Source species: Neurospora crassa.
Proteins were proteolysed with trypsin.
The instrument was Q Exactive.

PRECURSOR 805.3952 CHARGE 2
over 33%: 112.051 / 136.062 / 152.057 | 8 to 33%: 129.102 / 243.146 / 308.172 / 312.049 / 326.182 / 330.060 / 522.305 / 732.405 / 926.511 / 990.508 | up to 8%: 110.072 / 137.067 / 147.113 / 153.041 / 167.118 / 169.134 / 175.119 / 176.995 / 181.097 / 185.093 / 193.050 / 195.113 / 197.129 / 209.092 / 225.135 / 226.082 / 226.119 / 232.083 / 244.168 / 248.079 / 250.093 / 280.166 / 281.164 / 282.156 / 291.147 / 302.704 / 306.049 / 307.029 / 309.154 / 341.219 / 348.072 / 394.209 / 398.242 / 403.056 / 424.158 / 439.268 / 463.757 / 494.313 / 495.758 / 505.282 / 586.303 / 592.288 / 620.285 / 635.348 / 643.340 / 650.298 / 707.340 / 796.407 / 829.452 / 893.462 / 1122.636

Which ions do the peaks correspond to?
y1 at 147.113; y2 at 244.168; y3 at 341.219; y4 at 398.242; y8 at 796.407; y9 at 893.462; y10 at 990.508; y10++ at 495.758; b2 at 243.146; b3 at 424.158; b5 at 620.285; y1-H2O at 129.102; y8-CH4SO at 732.405; y10-CH4SO at 926.511; y10-CH4SO++ at 463.757; y12-CH4SO at 1122.636; y13-H3PO4++ at 635.348; b2-H2O at 225.135; b2-NH3 at 226.119; b3-H3PO4 at 326.182; b5-H3PO4 at 522.305; b12-H3PO4++ at 586.303; a5 at 592.288

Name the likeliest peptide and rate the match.
KNT[+79.9663]PVPPPPM[+15.9949]GGPPK
Confidence in the match: 98%

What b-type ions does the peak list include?
b2, b3 and b5.

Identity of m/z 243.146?
m/z 243.146 corresponds to b2, i.e. the first 2 residues (KN), charge 1+.

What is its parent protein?
Golgi reassembly stacking protein (NCU09217, Q1K6C8), residues 344 to 358.

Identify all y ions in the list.
y1, y2, y3, y4, y8, y9 and y10.